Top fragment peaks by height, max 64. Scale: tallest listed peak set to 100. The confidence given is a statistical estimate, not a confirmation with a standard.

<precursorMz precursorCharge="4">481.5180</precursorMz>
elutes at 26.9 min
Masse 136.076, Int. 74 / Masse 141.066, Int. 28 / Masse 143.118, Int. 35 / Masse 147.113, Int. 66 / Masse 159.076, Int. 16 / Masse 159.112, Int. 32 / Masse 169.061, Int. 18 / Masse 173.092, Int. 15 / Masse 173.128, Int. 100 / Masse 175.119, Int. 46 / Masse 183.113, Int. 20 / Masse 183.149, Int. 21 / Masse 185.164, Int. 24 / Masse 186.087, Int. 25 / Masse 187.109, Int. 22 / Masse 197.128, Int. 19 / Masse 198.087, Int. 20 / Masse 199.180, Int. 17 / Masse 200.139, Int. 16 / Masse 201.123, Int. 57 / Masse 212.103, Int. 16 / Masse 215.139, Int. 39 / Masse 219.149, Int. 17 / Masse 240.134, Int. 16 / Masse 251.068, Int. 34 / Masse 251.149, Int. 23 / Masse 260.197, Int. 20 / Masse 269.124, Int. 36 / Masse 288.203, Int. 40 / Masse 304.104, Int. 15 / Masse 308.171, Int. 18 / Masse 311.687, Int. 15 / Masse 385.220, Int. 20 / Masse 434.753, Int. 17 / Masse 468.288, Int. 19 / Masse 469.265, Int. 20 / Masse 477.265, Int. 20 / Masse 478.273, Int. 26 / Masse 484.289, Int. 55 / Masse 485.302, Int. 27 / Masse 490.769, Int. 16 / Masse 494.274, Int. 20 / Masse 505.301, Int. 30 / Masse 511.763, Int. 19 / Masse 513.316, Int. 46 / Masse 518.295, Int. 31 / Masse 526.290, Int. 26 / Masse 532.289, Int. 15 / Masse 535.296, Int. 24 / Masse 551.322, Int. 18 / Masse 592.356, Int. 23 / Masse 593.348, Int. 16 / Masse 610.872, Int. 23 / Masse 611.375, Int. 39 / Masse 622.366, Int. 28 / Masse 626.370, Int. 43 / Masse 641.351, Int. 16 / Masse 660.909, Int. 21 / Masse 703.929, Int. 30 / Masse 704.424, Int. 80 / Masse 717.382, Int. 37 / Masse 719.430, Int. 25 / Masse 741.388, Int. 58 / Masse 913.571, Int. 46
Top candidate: KGLSVHFVSNIDGTHLAK
Assignment confidence: 99%
Other contenders: -
Mods: none
Formula: C86H139N25O25
Calculated mass: 1922.0374 Da
Precursor error: +2.9 ppm
Bonds covered: 10 of 17
Precursor neutral mass: 1922.043 Da
Peak assignments: 147.113: y(1); 468.288: y(4); 626.370: y(6); 741.388: y(7); 485.302: b(5); 622.366: b(6); 311.687: b(6) 2+; 385.220: b(7) 2+; 434.753: b(8) 2+; 478.273: b(9) 2+; 535.296: b(10) 2+; 200.139: y(2)-H2O; 201.123: y(2)-NH3; 551.322: y(5)-H2O; 469.265: b(9)-H2O 2+; 526.290: b(10)-H2O 2+; 477.265: prec-NH3 4+

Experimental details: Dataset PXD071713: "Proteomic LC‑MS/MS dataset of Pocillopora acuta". The sample was prepared from Pocillopora acuta. The sample: material: whole larvae (pool of 10); time: planula larva. Protease for the digest: trypsin. Run on Q Exactive HF, fragmented with HCD.